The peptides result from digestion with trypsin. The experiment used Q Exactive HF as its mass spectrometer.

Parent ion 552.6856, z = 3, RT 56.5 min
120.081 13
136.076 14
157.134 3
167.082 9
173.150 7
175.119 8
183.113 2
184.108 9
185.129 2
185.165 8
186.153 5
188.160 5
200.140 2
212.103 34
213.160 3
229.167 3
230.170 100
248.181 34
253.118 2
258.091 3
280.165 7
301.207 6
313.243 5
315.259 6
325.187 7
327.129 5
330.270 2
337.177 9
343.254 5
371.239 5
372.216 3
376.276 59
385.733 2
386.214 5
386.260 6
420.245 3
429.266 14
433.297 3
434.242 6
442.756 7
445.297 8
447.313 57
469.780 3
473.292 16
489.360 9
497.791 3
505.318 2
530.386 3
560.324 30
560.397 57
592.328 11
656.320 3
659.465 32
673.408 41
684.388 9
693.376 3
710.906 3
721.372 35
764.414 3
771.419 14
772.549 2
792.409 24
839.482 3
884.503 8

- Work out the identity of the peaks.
  - b2-H2O, 183.11
- intact tag, 230.17
- PNI internal, 325.19
- DPN internal, 327.13
- y1, 376.28
- b5 2+, 385.73
- b6-NH3 2+, 434.24
- b6 2+, 442.76
- y2, 447.31
- a3, 530.39
- SK(+229.16)D internal, 560.32
- y3, 560.40
- y4, 659.47
- b4, 673.41
- K(+229.16)DPN internal, 684.39
- y5, 772.55
- b6, 884.50

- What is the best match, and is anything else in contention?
  LSK(+229.16)DPNIVIAK(+229.16), probability 0.99

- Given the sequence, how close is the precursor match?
  m/z calculated: 552.6869. Resulting error: -2.3 ppm.

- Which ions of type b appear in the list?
  b4, b5 and b6.

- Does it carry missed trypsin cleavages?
  1 (after K3).

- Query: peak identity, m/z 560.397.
  The peak at m/z 560.397 is the ion y3, which here means the last 3 residues (IAK), charge 1+.